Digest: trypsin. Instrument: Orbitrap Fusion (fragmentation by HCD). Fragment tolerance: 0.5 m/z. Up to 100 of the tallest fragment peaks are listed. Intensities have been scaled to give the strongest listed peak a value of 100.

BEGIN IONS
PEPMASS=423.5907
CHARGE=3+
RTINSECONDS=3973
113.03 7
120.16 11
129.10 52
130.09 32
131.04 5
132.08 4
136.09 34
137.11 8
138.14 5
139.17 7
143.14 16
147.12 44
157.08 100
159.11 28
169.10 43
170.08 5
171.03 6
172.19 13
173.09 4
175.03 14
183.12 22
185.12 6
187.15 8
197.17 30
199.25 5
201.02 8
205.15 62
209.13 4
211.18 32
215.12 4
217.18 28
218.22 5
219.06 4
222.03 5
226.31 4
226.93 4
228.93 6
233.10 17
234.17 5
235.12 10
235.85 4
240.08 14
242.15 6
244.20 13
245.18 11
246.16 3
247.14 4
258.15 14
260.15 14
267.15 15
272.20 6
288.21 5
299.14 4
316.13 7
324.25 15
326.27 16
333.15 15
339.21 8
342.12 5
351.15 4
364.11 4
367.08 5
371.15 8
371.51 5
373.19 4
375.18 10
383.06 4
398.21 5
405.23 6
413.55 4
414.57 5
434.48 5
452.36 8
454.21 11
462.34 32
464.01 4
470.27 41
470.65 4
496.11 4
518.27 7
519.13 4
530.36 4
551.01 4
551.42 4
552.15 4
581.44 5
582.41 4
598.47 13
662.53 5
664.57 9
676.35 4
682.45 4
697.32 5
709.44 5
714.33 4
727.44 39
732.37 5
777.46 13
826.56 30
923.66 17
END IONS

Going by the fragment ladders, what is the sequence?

Since the precursor at m/z 423.5907 has charge 3+, its neutral mass is 1267.750 Da.

y ions read from the C-terminal end; the starting point is water plus a proton (19.018):
y1 147.12: +128.10 = K/Q
y2 260.15: +113.03 = L/I
y3 373.19: +113.04 = L/I
y4 470.27: +97.08 = P
y5 598.47: +128.20 = K/Q
y6 727.44: +128.97 = E
y7 826.56: +99.12 = V
y8 923.66: +97.10 = P
Gap from the last y ion to MH+: 345.10 = an open gap

What the steps support is <345.10>PVE(K/Q)PLL(K/Q); they leave the rest open. Each L may be isoleucine.

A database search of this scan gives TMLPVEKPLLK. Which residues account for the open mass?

- TML: calculated 345.172, observed 345.10
Peptide mass: 1267.757 Da (calculated).

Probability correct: 0.99
What each peak is: a2+ = 205.15, y1-H2O+ = 129.10, y1+ = 147.12, y4+ = 470.27, y6+ = 727.44, y8++ = 462.34, y7+ = 826.56, y8+ = 923.66, b2+ = 233.10, y2+ = 260.15, y5+ = 598.47, y3++ = 187.15, y4-H2O+ = 452.36, y2-H2O+ = 242.15, y3+ = 373.19, b2-H2O+ = 215.12